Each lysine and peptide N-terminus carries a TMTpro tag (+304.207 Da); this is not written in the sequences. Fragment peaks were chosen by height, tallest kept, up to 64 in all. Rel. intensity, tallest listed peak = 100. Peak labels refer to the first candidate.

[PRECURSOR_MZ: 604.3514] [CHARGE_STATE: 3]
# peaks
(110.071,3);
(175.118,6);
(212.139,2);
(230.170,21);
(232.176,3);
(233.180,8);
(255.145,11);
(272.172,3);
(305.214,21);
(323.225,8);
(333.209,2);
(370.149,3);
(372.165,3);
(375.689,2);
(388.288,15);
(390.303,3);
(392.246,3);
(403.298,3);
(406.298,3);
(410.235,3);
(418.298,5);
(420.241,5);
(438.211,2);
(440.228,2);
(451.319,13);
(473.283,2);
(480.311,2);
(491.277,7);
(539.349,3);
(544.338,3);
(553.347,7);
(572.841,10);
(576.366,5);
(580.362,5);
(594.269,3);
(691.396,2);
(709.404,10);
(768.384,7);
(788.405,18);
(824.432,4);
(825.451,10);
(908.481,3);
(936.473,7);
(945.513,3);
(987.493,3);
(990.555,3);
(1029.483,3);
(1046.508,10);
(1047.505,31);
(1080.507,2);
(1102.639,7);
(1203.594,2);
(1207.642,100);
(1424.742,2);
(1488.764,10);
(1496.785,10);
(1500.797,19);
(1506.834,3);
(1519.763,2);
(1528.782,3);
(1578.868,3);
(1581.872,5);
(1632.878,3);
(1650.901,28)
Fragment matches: 305.21 tag ion, 392.25 b1, 451.32 y1, 580.36 y2, 691.40 y3-H2O, 709.40 y3, 824.43 y4, 987.49 y5, 1102.64 b4
Leading candidate: SKYDEEK
Estimated probability: 90%
Next best: none
Precursor error: +1.6 ppm
Share of listed intensity explained: 14%
Bond coverage: 6 of 6

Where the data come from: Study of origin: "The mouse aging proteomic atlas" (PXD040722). Material from Mus musculus was analysed. Sample conditions: strain: C57BL/6J; genotype: wild type; mixed in run: ages 6, 15, 24 and 30 months. Enzyme used for proteolysis: trypsin. Spectra were acquired on Orbitrap Fusion Lumos.